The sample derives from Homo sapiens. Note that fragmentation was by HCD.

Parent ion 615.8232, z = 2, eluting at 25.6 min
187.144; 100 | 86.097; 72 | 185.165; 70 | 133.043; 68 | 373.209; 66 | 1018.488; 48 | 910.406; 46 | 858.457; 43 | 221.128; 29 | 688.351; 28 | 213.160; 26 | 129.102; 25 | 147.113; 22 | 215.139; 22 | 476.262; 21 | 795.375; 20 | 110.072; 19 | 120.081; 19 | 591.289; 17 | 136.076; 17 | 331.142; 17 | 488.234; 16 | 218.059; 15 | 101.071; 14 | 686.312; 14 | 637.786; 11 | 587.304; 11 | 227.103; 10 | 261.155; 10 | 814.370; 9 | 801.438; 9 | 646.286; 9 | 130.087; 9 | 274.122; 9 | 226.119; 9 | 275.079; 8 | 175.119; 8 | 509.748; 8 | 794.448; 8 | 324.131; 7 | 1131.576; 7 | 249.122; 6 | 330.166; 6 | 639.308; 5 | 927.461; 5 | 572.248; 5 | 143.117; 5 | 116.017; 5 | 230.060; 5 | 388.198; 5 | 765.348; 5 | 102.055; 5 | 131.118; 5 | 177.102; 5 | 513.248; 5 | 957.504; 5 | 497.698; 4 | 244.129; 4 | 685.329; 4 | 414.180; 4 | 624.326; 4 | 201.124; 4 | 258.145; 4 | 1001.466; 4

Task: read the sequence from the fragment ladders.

The neutral mass of the precursor (m/z 615.8232, 2+) is 1229.632 Da.

y series from the C-terminal end, starting value H2O + H+ (19.018):
y1 147.113: +128.095 = K
y3 373.209: +226.096 = a gap, perhaps E + P
y4 488.234: +115.025 = D
y5 587.304: +99.070 = V
y6 688.351: +101.047 = T
y7 801.438: +113.087 = L/I
y8 858.457: +57.019 = G
y9 1018.488: +160.031 = C(+57.02)
y10 1131.576: +113.088 = L/I
Last y -> MH+ (whole peptide): 99.06 = V

From these steps alone: VLC(cam)GLTVD[226.096 Da]K. Any L could be I.

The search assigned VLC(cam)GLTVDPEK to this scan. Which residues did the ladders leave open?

226.096 Da is PE, whose residues add up to 226.095.
The peptide's calculated mass is 1229.633 Da.

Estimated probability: 0.99
Assignments:
Imm-L/I	86.097
Imm-E	102.055
y1-18	129.102
y1-17	130.087
Imm-C(cam)	133.043
y1	147.113
a2	185.165
int. LT-28	187.144
int. TV	201.124
b2	213.160
int. LT	215.139
int. C(cam)G	218.059
int. PE	227.103
y2-18	258.145
int. LC(cam)	274.122
int. LC(cam)G	331.142
y3	373.209
y4	488.234
y9^2+	509.748
y5	587.304
y6	688.351
y7	801.438
y8	858.457
y9-17	1001.466
y9	1018.488
y10	1131.576